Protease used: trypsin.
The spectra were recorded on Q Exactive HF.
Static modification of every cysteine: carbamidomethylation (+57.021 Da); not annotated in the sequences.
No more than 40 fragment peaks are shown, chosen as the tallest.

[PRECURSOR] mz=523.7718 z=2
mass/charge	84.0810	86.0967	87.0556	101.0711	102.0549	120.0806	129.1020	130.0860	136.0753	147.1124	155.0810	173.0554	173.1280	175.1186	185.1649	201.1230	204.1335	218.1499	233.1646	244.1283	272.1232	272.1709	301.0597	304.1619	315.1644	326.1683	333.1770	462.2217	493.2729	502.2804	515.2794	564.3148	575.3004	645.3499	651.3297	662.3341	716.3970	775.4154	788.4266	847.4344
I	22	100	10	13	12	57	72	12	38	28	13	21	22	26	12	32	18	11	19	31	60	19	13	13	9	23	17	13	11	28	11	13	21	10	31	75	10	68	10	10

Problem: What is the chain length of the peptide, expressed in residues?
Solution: 10 residues.

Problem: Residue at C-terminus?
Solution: Residue: lysine (K).

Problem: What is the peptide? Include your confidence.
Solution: SPSSLLEDAK [good]

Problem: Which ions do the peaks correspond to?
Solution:
84.0810,Imm-K-17
86.0967,Imm-L/I
102.0549,Imm-E
129.1020,y1-18
130.0860,y1-17
147.1124,y1
201.1230,y2-17
218.1499,y2
244.1283,a3
272.1232,b3
315.1644,y3-18
333.1770,y3
462.2217,y4
575.3004,y5
775.4154,y7

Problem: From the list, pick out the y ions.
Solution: y1, y2, y3, y4, y5 and y7.

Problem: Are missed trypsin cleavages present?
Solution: None were missed.

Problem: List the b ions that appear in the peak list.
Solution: b3.

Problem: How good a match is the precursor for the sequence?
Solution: The mass error is -0.1 ppm, as the calculated m/z is 523.7719.